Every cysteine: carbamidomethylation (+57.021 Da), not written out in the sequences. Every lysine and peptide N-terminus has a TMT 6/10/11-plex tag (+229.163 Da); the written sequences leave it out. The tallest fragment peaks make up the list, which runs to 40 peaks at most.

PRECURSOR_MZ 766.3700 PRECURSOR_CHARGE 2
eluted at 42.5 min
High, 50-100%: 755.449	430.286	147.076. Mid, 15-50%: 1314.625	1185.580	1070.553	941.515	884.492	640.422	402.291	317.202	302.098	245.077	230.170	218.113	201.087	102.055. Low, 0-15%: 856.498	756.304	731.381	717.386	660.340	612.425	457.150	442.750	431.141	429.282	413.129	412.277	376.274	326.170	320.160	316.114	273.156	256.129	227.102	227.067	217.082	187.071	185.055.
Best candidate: SIPLDEGEDEAQ
Confidence in the match: 0.99
Protein's organism: Homo sapiens | Measured neutral mass: 1530.725 Da
Interpreted peaks:
- 102.06: imm(E)
- 147.08: y1
- 187.07: int. EG
- 201.09: y2-NH3
- 217.08: int. DE-CO
- 218.11: y2
- 227.07: int. DE-H2O
- 230.17: cleaved tag
- 245.08: int. DE
- 302.10: int. DEG
- 316.11: int. EGE
- 317.20: b1
- 326.17: int. PLD
- 402.29: a2
- 412.28: b2-H2O
- 430.29: b2
- 431.14: int. DEGE
- 612.43: a4
- 640.42: b4
- 755.45: b5
- 856.50: a6
- 884.49: b6
- 941.52: b7
- 1070.55: b8
- 1185.58: b9
- 1314.63: b10

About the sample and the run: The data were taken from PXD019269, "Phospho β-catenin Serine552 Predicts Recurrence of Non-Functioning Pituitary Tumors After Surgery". Derived from Homo sapiens. The sample: material: pituitary tumour tissue; clinical group: non-functioning pituitary tumour; extract: TiO2 phosphopeptide enrichment; tmt channels: non-invasive/non-recurrent (126), invasive (127, 129), recurrent (130); fraction: bRPLC fraction 7. The protease used was trypsin. The measurements used LTQ Orbitrap as the mass spectrometer and HCD for fragmentation.